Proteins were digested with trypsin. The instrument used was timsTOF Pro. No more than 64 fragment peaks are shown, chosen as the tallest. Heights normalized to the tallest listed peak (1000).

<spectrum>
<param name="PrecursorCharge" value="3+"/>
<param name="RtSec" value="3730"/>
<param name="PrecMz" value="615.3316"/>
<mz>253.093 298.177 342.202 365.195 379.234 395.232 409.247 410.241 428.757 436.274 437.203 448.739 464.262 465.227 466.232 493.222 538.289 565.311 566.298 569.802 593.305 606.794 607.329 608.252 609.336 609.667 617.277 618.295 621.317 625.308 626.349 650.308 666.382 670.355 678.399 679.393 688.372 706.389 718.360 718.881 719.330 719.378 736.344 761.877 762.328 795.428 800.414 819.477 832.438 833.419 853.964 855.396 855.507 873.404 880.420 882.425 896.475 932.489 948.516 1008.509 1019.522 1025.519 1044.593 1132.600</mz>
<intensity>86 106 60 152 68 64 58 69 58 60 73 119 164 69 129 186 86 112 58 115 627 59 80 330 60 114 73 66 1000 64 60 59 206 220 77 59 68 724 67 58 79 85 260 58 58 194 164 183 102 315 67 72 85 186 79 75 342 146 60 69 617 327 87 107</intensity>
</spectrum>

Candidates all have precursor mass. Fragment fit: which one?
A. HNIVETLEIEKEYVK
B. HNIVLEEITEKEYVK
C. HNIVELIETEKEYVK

C, HNIVELIETEKEYVK. b and y ion matches: 9 for A, 12 for B and 17 for C.

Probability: 99%
Annotation: IVE internal at 342.202; b3 at 365.195; y3 at 409.247; b7^2 at 410.241; y7^2 at 448.739; b4 at 464.262; y4 at 538.289; a5 at 565.311; y9^2 at 569.802; b5 at 593.305; precursor-18^3 at 609.336; precursor-17^3 at 609.667; y10^2 at 626.349; y5 at 666.382; a6 at 678.399; b6-18 at 688.372; b6 at 706.389; y6 at 795.428; b7 at 819.477; y14^2 at 853.964; y7 at 896.475; b8 at 948.516; y8 at 1025.519